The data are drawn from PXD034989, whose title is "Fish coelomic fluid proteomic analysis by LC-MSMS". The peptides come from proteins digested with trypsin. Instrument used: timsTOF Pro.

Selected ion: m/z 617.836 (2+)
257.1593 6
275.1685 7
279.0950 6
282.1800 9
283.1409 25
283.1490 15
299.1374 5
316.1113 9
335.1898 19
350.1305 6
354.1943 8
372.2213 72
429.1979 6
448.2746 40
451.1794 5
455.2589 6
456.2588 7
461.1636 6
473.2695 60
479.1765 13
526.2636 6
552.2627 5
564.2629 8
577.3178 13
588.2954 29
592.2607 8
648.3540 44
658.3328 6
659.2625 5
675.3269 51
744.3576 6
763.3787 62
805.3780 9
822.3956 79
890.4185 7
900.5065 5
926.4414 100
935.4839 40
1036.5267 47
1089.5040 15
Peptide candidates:
- VVTLFSDTPQK 99%
Calculated mass: 1233.6605 Da
Intensity explained: 48%
Backbone bonds with an ion: 8 of 10
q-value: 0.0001
Observed mass: 1233.657 Da
Marked peaks: {"257.1593": "y2-H2O", "275.1685": "y2", "282.1800": "b3-H2O", "350.1305": "FSD internal", "372.2213": "y3", "451.1794": "FSDT internal", "455.2589": "y4-H2O", "473.2695": "y4", "588.2954": "y5", "675.3269": "y6", "822.3956": "y7", "935.4839": "y8", "1036.5267": "y9"}